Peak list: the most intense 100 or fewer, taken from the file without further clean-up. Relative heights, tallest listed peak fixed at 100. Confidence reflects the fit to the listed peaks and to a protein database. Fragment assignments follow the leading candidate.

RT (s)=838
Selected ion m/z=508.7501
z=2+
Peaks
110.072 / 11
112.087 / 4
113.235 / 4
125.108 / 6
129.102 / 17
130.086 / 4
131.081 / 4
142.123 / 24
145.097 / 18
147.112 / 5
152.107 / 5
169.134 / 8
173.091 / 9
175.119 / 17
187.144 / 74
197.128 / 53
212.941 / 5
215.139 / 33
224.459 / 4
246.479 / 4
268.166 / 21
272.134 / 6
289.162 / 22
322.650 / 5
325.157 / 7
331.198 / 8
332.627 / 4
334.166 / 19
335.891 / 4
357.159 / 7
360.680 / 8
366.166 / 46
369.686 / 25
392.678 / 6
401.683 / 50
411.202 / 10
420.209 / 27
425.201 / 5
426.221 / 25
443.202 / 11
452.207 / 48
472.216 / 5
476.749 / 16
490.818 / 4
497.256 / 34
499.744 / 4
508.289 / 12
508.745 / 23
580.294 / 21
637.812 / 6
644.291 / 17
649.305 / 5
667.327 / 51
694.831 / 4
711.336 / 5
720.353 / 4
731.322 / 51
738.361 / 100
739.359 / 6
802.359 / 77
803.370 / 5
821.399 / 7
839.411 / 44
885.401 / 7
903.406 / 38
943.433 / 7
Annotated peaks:
y1	175.119
y2	289.162
y3	426.221
y4	497.256
y5	644.291
y5^2	322.650
y6	731.322
y6^2	366.166
y7	802.359
y7^2	401.683
y8	903.406
y8^2	452.207
b2	215.139
y2-NH3	272.134
y5-CH4SO	580.294
y6-CH4SO	667.327
y6-CH4SO^2	334.166
y6-H2O^2	357.159
y7-CH4SO	738.361
y7-CH4SO^2	369.686
y7-H2O^2	392.678
y8-CH4SO	839.411
y8-H2O	885.401
y8-CH4SO^2	420.209
y8-H2O^2	443.202
b2-H2O	197.128
b3-H2O	268.166
a2	187.144
precursor-CH4SO^2	476.749
precursor-H2O^2	499.744
TA-CO internal	145.097
TA internal	173.091
imm. H	110.072
imm. R-NH3	112.087
y7-CH4SO M+1	739.359
ID: ITASM(ox)AHNR
Conf.: almost certain
Other contenders: -
Mods: oxidation on M5
Elemental formula: C40H69N15O14S
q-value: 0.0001
Protein's organism: Mus musculus
Measured neutral mass: 1015.486 Da
Order not shown by the fragments: none

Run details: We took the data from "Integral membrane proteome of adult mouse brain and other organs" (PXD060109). The sample was taken from Mus musculus. Conditions of this sample: genotype: wild type; material: lung; extract: integral membrane fraction (carbonate-extracted); time: adult. Proteins were cut into peptides with trypsin.